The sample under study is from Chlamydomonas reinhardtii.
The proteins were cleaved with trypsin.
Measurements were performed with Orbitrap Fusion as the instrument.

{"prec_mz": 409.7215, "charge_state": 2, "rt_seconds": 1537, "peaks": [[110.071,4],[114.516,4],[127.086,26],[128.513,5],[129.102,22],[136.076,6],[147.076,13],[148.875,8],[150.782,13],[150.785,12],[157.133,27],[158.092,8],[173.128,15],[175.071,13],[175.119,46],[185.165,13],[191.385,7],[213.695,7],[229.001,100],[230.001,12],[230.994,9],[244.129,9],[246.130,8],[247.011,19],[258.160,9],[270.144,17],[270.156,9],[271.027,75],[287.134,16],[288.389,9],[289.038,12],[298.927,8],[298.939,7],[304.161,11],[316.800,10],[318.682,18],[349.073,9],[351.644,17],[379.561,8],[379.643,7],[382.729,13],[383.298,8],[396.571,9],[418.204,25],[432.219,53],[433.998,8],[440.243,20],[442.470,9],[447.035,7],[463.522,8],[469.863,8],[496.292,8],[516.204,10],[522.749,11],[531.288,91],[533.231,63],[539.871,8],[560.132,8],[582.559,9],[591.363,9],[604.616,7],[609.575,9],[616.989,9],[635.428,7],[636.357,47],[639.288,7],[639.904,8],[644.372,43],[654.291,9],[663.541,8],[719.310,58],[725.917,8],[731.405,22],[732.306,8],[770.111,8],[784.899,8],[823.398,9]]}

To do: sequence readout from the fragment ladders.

Precursor (2+) at m/z 409.7215: neutral mass 817.428 Da.

For the y series, read from the C-terminus and start from water plus a proton (19.018):
y1 175.119: +156.101 = R
y2 304.161: +129.042 = E
y3 432.219: +128.058 = Q
y4 531.288: +99.069 = V
y5 644.372: +113.084 = L/I
y6 731.405: +87.033 = S
The gap from the last y ion to the whole peptide (MH+) is 87.03, which corresponds to S

The assignment is SSLVQER, and calculation gives its mass as 817.429 Da. The ladders do not distinguish L from I.

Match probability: 99%
Interpreted peaks: y4 at 531.288, y3 at 432.219, y1 at 175.119, y5 at 644.372, y6 at 731.405, b3-H2O at 270.144, y2-NH3 at 287.134, a2 at 147.076, b2 at 175.071, y2 at 304.161, y1-NH3 at 158.092